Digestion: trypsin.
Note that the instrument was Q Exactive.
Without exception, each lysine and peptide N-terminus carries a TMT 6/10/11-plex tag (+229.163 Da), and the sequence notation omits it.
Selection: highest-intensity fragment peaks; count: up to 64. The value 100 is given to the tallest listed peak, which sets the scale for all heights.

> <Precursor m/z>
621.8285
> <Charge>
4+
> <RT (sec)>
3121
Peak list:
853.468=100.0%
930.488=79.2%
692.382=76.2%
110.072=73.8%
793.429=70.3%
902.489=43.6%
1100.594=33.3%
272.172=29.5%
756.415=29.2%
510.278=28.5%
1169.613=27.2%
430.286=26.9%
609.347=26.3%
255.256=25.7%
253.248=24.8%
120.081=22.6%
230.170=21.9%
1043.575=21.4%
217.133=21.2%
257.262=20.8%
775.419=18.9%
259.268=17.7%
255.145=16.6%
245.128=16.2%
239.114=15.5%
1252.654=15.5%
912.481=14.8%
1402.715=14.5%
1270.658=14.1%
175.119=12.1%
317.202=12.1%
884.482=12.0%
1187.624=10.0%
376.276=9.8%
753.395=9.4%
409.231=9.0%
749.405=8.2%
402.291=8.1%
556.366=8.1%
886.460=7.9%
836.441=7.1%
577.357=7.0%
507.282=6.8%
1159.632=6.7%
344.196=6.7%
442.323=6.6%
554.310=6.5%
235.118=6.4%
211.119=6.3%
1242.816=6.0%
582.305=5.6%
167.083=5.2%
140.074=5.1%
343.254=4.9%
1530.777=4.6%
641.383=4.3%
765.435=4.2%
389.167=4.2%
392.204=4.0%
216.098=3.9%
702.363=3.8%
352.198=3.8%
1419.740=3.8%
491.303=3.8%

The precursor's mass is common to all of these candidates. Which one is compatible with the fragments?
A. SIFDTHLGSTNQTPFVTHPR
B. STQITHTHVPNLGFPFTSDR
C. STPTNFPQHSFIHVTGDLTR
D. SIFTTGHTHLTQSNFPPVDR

Answer A: SIFDTHLGSTNQTPFVTHPR. Totals of matched b and y ions: 18 for A, 3 for B, 2 for C and 4 for D.

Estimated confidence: confident
Peaks accounted for:
- 110.072: Imm-H
- 120.081: Imm-F
- 175.119: y1+
- 211.119: internal TH-CO
- 216.098: internal TN
- 217.133: internal PF-CO
- 230.170: tag ion
- 235.118: internal HP
- 239.114: internal TH
- 245.128: internal PF
- 255.145: y2-NH3+
- 272.172: y2+
- 317.202: b1+
- 344.196: internal PFV
- 352.198: internal THL
- 392.204: y3-NH3+
- 402.291: a2+
- 409.231: y3+
- 430.286: b2+
- 510.278: y4+
- 577.357: b3+
- 582.305: internal PFVTH
- 609.347: y5+
- 692.382: b4+
- 756.415: y6+
- 765.435: a5+
- 775.419: b5-H2O+
- 793.429: b5+
- 836.441: y7-NH3+
- 853.468: y7+
- 902.489: a6+
- 912.481: b6-H2O+
- 930.488: b6+
- 1043.575: b7+
- 1100.594: b8+
- 1159.632: a9+
- 1169.613: b9-H2O+
- 1187.624: b9+
- 1270.658: b10-H2O+
- 1402.715: b11+
- 1530.777: b12+